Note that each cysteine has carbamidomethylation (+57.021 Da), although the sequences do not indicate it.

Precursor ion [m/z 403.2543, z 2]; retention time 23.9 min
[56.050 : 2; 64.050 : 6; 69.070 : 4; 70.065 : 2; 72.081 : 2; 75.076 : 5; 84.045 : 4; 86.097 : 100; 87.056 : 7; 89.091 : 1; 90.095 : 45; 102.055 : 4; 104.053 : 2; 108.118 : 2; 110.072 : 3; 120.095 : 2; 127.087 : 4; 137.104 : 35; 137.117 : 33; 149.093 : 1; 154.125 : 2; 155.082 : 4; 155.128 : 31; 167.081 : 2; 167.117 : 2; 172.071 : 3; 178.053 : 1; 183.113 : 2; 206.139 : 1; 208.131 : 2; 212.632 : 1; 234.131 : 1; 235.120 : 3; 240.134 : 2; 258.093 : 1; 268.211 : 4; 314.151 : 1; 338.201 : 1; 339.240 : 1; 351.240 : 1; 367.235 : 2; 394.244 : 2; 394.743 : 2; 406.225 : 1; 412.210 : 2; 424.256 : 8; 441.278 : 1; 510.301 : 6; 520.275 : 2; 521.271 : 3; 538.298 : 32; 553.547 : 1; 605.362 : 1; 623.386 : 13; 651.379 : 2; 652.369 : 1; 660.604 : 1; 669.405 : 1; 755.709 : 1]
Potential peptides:
- R(+10.01)SIGNIK(+8.01) [45%]
- R(+10.01)SLGNIK(+8.01) [45%]
Peak identities, taking the likeliest candidate: 86.097 Imm-L/I, 87.056 Imm-N, 137.117 y1-H2O+, 155.128 y1+, 172.071 GN internal, 212.632 b4++, 268.211 y2+, 339.240 a3+, 367.235 b3+, 394.743 precursor-NH3++, 424.256 b4+, 510.301 a5+, 521.271 b5-NH3+, 538.298 b5+, 623.386 a6+, 651.379 b6+

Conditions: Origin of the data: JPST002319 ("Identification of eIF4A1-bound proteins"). Sample from Homo sapiens. Peptides were produced with trypsin as the protease. The mass spectrometer used for acquisition was Q Exactive.